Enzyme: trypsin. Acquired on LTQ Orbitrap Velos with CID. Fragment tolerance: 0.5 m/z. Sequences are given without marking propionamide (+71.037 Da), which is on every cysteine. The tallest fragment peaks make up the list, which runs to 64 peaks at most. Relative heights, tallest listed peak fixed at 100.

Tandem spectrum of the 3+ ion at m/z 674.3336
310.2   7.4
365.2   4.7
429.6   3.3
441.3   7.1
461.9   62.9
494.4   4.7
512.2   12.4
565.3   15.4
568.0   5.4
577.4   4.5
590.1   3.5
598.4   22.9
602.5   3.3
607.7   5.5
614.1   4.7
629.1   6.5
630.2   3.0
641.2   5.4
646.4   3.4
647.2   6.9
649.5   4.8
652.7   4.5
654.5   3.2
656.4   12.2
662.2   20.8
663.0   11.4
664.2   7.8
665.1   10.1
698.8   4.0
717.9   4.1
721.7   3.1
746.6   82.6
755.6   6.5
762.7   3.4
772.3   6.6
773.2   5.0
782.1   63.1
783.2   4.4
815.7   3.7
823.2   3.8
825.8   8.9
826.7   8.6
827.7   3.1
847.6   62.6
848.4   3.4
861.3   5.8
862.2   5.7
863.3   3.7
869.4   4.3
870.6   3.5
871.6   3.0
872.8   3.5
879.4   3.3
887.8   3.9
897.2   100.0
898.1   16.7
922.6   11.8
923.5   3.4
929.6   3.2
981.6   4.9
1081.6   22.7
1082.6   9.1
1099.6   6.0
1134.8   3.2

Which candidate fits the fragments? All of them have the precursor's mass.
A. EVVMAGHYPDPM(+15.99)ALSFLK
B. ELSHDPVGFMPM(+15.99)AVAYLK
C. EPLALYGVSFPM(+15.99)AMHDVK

A = EVVMAGHYPDPM(+15.99)ALSFLK. Counting the matched b and y ions gives 16 for A, 2 for B and 4 for C.

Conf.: 99%
Peaks accounted for:
mz,ion
494.4,y4+
922.6,y8+
461.9,y8++
568.0,y10++
649.5,y11++
717.9,y12++
746.6,y13++
782.1,y14++
847.6,y15++
565.3,y15+++
897.2,y16++
598.4,y16+++
1099.6,b10+
310.2,b3-H2O+
441.3,b4-H2O+
512.2,b5-H2O+
869.4,b8-H2O+
1081.6,b10-H2O+
923.5,y8+ iso1
1082.6,b10-H2O+ iso1